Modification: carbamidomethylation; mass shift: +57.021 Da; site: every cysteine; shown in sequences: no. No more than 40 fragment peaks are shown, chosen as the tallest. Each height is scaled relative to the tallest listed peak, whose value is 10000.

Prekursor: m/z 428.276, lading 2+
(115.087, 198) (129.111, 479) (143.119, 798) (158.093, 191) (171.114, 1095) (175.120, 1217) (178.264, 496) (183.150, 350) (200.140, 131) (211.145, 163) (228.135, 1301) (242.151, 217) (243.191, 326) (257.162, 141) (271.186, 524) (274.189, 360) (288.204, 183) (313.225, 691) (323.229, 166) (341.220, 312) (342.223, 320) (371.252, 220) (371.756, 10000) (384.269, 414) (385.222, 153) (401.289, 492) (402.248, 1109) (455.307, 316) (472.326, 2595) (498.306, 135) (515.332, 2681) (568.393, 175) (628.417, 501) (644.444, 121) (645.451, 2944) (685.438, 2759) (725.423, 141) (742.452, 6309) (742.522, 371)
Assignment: LGGLLQVR (almost certain, 99%)
Elemental formula: C38H70N12O10 | Intensity explained: 34% | Bond coverage: 6 of 7 | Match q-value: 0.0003 | From protein: sn-glycerol-3-phosphate-binding periplasmic protein UgpB (ugpBch2, Q2K4V1) | Residues: 399-406 | Organism: Rhizobium etli | Observed mass: 854.537 Da | Order not fixed by the main ion series: L1-G2
Identified fragments: y6 685.438; y4 515.332; b3 228.135; y1 175.120; y3 402.248; b2 171.114; a2 143.119; a4 313.225; y5 628.417; y2 274.189; b4 341.220; internal-LQ 242.151; y1-NH3 158.093; y3-NH3 385.222; y2-NH3 257.162; y4-NH3 498.306; a3 200.140

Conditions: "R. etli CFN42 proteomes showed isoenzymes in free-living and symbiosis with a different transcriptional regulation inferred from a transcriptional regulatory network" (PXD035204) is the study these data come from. The sample originates from Rhizobium etli CFN 42. Sample conditions: strain: CFN42; material: bacteroids from root nodules; setting: symbiosis with Phaseolus vulgaris; time: 18 days post-inoculation. Proteolysis was carried out with trypsin. Instrument and fragmentation method: LTQ, HCD.